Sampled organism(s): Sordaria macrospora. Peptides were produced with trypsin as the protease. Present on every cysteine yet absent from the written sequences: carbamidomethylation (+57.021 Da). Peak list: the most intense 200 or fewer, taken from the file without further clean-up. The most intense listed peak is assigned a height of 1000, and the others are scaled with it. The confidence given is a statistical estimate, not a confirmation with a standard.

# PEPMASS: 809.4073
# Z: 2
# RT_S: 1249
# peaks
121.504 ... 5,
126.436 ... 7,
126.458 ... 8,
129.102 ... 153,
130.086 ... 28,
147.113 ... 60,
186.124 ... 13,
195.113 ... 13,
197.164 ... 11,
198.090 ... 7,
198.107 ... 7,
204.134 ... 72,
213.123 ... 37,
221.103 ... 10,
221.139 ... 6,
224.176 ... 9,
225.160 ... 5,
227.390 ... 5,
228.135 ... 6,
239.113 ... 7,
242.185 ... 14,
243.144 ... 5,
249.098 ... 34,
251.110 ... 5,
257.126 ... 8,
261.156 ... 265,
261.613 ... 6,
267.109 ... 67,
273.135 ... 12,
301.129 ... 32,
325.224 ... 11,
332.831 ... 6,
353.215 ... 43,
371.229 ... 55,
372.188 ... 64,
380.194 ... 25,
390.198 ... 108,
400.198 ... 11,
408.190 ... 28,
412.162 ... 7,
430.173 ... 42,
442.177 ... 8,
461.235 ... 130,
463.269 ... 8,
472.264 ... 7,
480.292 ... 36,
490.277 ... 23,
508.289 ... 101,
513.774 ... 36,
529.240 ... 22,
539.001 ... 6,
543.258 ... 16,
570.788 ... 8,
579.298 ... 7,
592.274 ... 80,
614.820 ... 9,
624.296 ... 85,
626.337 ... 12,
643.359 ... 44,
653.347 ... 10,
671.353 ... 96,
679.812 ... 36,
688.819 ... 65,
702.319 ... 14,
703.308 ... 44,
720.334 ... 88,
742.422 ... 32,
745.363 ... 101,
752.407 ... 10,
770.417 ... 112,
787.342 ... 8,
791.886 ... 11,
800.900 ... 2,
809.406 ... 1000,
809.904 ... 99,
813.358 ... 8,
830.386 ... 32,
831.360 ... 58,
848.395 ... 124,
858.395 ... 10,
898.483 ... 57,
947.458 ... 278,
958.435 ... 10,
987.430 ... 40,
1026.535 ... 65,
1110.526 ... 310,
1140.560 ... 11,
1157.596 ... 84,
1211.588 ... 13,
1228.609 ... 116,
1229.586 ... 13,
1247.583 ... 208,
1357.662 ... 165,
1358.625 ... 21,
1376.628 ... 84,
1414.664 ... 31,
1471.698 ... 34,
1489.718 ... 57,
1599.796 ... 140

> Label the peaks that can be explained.
129.102	y1-18
130.086	y1-17
147.113	y1
186.124	y2-18
204.134	y2
224.176	b2-18
225.160	b2-17
228.135	internal VQ
239.113	internal EH-28
242.185	b2
243.144	y3-18
249.098	internal EH-18
257.126	internal QQ
261.156	y3
267.109	internal EH
273.135	internal HY-28
301.129	internal HY
353.215	b3-18
371.229	b3
372.188	y4-18
380.194	internal LEH
390.198	y4
400.198	internal HYV
412.162	internal EHY-18
430.173	internal EHY
461.235	y5
480.292	a4
490.277	b4-18
508.289	b4
513.774	b8^2
529.240	internal EHYV
543.258	internal LEHY
570.788	b9-17^2
579.298	b9^2
592.274	y6
614.820	b10^2
624.296	y11^2
643.359	a5
653.347	b5-18
671.353	b5
679.812	y12-18^2
688.819	y12^2
702.319	y7-18
703.308	y7-17
720.334	y7
742.422	a6
745.363	y13^2
752.407	b6-18
770.417	b6
800.900	p-17^2
809.406	p^2
809.904	p^2 M+1
830.386	y8-18
831.360	y8-17
848.395	y8
898.483	b7
947.458	y9
1026.535	b8
1110.526	y10
1140.560	b9-17
1157.596	b9
1211.588	b10-17
1228.609	b10
1229.586	y11-18
1247.583	y11
1357.662	b11
1358.625	y12-18
1376.628	y12
1414.664	b12
1471.698	b13
1489.718	y13

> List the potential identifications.
KLEHYVQQMAEGGK [near certain, 99%]

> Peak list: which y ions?
y1, y2, y3, y4, y5, y6, y7, y8, y9, y10, y11, y12 and y13.

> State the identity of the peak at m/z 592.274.
The signal at m/z 592.274 corresponds to y6, namely the last 6 residues (MAEGGK), charge 1+.

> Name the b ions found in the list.
b2, b3, b4, b5, b6, b7, b8, b9, b10, b11, b12 and b13.